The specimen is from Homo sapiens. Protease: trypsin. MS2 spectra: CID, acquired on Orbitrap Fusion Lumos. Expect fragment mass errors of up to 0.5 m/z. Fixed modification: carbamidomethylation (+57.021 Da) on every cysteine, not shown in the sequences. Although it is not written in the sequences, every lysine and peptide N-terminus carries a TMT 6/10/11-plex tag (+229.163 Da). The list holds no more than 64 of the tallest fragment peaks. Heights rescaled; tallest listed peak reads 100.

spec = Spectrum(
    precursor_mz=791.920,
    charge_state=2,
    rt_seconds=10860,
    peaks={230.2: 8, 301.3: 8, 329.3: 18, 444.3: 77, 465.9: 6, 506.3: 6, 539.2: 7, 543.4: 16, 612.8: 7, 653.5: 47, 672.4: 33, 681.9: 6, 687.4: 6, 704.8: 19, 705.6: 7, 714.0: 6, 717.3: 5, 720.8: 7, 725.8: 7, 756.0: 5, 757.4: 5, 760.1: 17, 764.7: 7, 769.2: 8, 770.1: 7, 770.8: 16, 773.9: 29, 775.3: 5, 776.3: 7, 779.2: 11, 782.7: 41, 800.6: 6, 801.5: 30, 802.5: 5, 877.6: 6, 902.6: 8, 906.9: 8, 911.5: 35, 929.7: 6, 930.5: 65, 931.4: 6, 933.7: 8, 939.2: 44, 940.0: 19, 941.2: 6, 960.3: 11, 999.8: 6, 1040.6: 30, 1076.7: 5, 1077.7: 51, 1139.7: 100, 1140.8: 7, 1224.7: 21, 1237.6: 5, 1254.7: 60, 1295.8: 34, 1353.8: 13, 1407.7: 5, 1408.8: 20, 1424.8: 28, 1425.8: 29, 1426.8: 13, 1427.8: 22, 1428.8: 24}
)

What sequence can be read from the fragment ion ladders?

Neutral mass 1581.825 Da (precursor m/z 791.920, 2+).

y series, read from the C-terminus, starting from water plus a proton (19.018):
y 506.3: +487.3 = a stretch of undetermined residues
y 653.5: +147.2 = F
y 911.5: +258.0 = tentatively E + E
y 1040.6: +129.1 = E
y 1139.7: +99.1 = V
y 1254.7: +115.0 = D
Step from the final y ion to the whole peptide (MH+): 328.1 = V with the terminal +229.16

b series read N-terminus first; origin at a proton (1.007):
b1 329.3: +328.3 = V with the terminal +229.16
b2 444.3: +115.0 = D
b3 543.4: +99.1 = V
b4 672.4: +129.0 = E
b5 801.5: +129.1 = E
b6 930.5: +129.0 = E
b7 1077.7: +147.2 = F
b8 1224.7: +147.0 = F
b9 1295.8: +71.1 = A
b10 1408.8: +113.0 = L/I
Mass difference, last b ion to MH+ minus H2O: 156.0 = R

VDVEEEFFALR, calculated mass 1581.824 Da, is the peptide that was matched. The mass differences alone cannot distinguish L from I.

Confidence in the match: 99%
Explained peaks:
506.3 → y4
653.5 → y5
911.5 → y7
1040.6 → y8
1139.7 → y9
1254.7 → y10
329.3 → b1
444.3 → b2
543.4 → b3
672.4 → b4
801.5 → b5
930.5 → b6
1077.7 → b7
1224.7 → b8
1295.8 → b9
1408.8 → b10
1237.6 → y10-NH3
301.3 → a1
902.6 → a6
782.7 → parent-H2O²⁺
802.5 → b5 isotope
931.4 → b6 isotope
1140.8 → y9 isotope